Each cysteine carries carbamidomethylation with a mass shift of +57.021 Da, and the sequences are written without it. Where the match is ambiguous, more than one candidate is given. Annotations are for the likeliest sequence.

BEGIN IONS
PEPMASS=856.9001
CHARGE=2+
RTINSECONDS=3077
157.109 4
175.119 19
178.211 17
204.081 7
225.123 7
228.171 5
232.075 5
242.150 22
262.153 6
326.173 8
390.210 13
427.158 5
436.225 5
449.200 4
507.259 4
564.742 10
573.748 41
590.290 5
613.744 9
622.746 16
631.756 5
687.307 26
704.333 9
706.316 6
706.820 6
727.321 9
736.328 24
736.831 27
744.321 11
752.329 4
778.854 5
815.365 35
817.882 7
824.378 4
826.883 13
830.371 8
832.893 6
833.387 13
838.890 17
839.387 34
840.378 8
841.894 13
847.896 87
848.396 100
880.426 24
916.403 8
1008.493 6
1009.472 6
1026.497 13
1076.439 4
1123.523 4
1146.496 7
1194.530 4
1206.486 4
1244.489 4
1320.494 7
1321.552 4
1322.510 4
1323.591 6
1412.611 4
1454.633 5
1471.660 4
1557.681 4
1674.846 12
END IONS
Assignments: no assignments
Top candidate: unassigned

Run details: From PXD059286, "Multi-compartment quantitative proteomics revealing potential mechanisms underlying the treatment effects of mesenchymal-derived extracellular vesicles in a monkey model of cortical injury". Taxon: Macaca mulatta. Recorded for this sample: material: depleted plasma; health: cortical injury of primary motor cortex; time: 14 days after injury (before second infusion). Proteolytic enzyme: trypsin. Instrument = Orbitrap Fusion Lumos; fragmentation = HCD.